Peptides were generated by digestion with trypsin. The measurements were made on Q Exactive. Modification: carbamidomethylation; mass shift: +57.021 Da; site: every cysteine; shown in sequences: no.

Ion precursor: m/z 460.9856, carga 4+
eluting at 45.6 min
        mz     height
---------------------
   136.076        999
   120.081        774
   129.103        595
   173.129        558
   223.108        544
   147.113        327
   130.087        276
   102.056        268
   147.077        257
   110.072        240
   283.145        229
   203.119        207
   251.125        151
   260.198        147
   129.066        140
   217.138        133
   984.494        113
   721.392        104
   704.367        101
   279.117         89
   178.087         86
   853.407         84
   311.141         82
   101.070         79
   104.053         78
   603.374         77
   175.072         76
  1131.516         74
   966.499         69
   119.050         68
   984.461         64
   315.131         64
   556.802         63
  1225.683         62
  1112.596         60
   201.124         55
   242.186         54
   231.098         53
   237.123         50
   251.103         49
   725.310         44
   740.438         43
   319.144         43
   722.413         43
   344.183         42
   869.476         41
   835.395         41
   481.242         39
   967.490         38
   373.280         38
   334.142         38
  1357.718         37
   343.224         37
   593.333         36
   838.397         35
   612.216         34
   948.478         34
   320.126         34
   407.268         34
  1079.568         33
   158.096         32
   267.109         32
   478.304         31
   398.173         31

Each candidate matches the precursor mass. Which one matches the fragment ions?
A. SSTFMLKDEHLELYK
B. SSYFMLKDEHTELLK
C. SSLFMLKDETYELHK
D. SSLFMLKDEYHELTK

The answer is SSYFMLKDEHTELLK, option B.

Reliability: 0.99
Peak assignments:
102.056: immonium E
104.053: immonium M
110.072: immonium H
120.081: immonium F
129.103: y1-H2O+
130.087: y1-NH3+
136.076: immonium Y
147.077: a2+
147.113: y1+
175.072: b2+
223.108: int. SY-CO
231.098: int. TE
242.186: y2-H2O+
251.103: int. SY
260.198: y2+
267.109: int. EH
279.117: int. FM
283.145: int. YF-CO
311.141: int. YF
320.126: b3-H2O+
344.183: int. TEL
373.280: y3+
398.173: int. SYF
481.242: int. HTEL
556.802: y9++
603.374: y5+
740.438: y6+
869.476: y7+
966.499: y8-H2O+
984.494: y8+
1112.596: y9+
1225.683: y10+